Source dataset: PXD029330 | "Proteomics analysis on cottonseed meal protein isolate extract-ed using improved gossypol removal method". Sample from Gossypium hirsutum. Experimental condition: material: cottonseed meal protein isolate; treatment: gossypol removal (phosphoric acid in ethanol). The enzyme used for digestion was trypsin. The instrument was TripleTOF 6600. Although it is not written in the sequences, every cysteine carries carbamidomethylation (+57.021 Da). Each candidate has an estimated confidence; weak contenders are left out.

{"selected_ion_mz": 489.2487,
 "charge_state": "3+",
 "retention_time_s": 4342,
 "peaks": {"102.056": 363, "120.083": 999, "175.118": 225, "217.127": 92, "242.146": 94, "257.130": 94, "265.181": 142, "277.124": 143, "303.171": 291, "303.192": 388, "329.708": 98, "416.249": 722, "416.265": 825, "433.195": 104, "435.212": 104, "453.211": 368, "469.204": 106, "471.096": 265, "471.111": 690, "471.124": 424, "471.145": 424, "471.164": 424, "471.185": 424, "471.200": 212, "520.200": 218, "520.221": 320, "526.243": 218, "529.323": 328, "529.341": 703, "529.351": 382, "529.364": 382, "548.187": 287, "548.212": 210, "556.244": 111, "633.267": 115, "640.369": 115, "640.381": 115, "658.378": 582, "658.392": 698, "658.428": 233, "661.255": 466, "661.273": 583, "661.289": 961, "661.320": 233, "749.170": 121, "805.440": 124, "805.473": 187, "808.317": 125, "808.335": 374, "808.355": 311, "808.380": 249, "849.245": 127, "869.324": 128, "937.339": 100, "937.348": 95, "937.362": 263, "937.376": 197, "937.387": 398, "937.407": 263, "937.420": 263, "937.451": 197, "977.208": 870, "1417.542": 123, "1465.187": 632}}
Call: DPDGYIFELIQR
Reliability: 0.85
Not ruled out: none in contention
PTMs: none; Molecular formula: C67H100N16O21; Calculated mass: 1464.7249 Da; Precursor error: -0.4 ppm; Intensity explained: 30%; Observed mass: 1464.724 Da; Order not shown by the fragments: D1-Y5, I10-Q11
Assignments:
102.06 imm. E
120.08 imm. F
175.12 y1
265.18 y4(2+)
416.27 y3
529.34 y4
548.21 b5
640.38 y5-18
658.39 y5
661.29 b6
805.47 y6
808.36 b7
937.39 b8